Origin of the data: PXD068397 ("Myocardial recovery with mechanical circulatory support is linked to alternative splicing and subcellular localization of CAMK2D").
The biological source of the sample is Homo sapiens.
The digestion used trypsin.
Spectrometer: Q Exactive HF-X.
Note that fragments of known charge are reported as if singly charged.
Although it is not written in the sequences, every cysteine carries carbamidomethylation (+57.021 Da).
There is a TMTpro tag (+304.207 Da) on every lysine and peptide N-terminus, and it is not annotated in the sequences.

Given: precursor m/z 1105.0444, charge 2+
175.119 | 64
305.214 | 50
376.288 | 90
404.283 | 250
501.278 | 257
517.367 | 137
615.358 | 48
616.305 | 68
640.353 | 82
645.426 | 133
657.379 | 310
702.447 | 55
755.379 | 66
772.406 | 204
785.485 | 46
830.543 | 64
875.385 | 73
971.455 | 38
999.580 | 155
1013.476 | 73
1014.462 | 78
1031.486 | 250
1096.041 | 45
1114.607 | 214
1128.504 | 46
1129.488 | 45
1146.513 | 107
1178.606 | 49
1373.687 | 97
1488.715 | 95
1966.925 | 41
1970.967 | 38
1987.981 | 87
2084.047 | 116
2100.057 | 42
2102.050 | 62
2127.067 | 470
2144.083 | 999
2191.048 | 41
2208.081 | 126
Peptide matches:
* VLQGM[+15.9949]VDDGSDDRPAGTR 99%
Mods: oxidation on M5; Molecular formula: C83[13C]7H150N26[15N]2O34S; Error: -1.0 ppm; Bonds covered: 10 of 17; From protein: PDZ and LIM domain protein 3 (PDLIM3, Q53GG5); Protein positions: 255-272; Organism: Homo sapiens; Residues whose order the peaks leave open: M5-D7, G9-D11, P14-T17
Peak annotations: 175.12 is y(1)+, 501.28 is y(5)+, 657.38 is y(6)+, 772.41 is y(7)+, 1031.49 is y(10)+, 1146.51 is y(11)+, 404.28 is b(1)+, 517.37 is b(2)+, 645.43 is b(3)+, 702.45 is b(4)+, 1178.61 is b(8)+, 640.35 is y(6)-NH3+, 755.38 is y(7)-NH3+, 1013.48 is y(10)-H2O+, 1014.46 is y(10)-NH3+, 1128.50 is y(11)-H2O+, 1129.49 is y(11)-NH3+, 785.49 is b(5)-CH4SO+, 999.58 is b(7)-CH4SO+, 1114.61 is b(8)-CH4SO+, 1373.69 is b(11)-CH4SO+, 1488.72 is b(12)-CH4SO+, 1970.97 is b(17)-CH4SO+, 376.29 is a(1)+, 1096.04 is precursor-H2O++, 305.21 is whole tag